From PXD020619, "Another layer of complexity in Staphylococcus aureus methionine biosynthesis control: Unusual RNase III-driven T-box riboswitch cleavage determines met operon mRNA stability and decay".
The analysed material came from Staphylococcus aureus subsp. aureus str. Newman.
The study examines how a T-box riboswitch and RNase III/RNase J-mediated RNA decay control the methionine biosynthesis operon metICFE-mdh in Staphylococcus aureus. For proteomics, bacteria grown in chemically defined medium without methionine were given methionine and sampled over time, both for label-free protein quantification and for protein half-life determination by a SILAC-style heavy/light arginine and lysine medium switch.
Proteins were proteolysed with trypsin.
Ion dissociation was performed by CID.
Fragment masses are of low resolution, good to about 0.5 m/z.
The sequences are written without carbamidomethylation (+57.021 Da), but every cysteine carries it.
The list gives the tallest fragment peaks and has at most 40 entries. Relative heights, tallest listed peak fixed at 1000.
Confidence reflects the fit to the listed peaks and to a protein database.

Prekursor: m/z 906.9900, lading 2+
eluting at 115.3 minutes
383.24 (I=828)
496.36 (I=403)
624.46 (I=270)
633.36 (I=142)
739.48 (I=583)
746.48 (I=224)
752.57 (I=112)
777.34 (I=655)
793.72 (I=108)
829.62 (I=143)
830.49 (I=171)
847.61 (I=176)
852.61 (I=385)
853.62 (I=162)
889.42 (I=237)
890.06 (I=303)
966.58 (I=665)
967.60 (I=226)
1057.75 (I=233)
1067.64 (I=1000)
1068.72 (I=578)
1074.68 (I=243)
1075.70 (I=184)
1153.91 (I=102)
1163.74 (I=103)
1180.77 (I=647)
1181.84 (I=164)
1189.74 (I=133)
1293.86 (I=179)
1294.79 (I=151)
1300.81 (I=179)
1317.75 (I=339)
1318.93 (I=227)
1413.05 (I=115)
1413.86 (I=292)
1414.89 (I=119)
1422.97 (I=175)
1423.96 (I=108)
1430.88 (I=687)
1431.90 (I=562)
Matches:
- YQVELLTNLDQLPTR[+10.0083] (99%)
Modified residues: a heavy SILAC label on R15 | Monoisotopic mass: 1811.9657 Da | Bond coverage: 10 of 14 | Observed mass: 1811.965 Da | Order taken from the database: Y1-V3, P13-R15
Identified fragments: 383.24 (y3); 496.36 (y4); 624.46 (y5); 633.36 (b5); 739.48 (y6); 746.48 (b6); 752.57 (y13-H2O++); 829.62 (b7-H2O); 830.49 (b7-NH3); 847.61 (b7); 852.61 (y7); 853.62 (y7 13C); 966.58 (y8); 967.60 (y8 13C); 1067.64 (y9); 1068.72 (y9 13C); 1074.68 (b9); 1075.70 (b9 13C); 1163.74 (y10-NH3); 1180.77 (y10); 1181.84 (y10 13C); 1189.74 (b10); 1293.86 (y11); 1294.79 (y11 13C); 1300.81 (b11-NH3); 1317.75 (b11); 1318.93 (b11 13C); 1413.86 (b12-NH3); 1414.89 (b12-NH3 13C); 1422.97 (y12); 1423.96 (y12 13C); 1430.88 (b12); 1431.90 (b12 13C)